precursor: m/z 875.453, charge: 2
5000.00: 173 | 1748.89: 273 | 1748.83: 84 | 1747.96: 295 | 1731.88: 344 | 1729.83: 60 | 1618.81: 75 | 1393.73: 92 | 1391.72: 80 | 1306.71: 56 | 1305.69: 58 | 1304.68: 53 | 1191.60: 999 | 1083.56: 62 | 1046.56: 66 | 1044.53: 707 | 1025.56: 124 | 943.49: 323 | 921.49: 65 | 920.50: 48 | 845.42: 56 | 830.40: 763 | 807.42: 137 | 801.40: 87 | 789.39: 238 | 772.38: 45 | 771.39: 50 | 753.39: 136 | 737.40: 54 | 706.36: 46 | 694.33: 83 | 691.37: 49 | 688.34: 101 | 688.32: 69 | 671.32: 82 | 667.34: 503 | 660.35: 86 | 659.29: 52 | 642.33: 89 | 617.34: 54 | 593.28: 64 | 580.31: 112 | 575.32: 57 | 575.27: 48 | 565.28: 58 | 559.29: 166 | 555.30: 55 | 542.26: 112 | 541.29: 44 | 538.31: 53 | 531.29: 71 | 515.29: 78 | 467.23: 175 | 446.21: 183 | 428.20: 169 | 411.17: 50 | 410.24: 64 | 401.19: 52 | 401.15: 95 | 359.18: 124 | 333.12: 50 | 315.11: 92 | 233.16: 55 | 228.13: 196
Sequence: INMSLFTLYSLYER (prob. 0.99)
Modified residues: none | Chemical formula: C81H124N18O23S | Calculated monoisotopic mass: 1748.8807 Da | Explained intensity: 59% | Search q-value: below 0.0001 | Measured neutral mass: 1748.891 Da | Residues whose order the peaks leave open: I1-N2, Y12-R14
Peak labels:
228.13	b2+
315.11	NMS-H2O internal
333.12	NMS internal
359.18	b3+
428.20	b4-H2O+
446.21	b4+
467.23	y3+
542.26	b5-NH3+
559.29	b5+
580.31	y4+
667.34	y5+
706.36	b6+
789.39	b7-H2O+
830.40	y6+
920.50	b8+
943.49	y7+
1044.53	y8+
1083.56	b9+
1191.60	y9+
1304.68	y10+
1305.69	y10+ M+1
1391.72	y11+
1618.81	y13-H2O+

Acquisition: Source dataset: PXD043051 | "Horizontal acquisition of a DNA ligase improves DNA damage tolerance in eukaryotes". Source species: Adineta vaga. The sample: material: whole animal soluble protein extract. The protein sample was treated with trypsin for digestion. Instrument for these spectra: timsTOF Pro.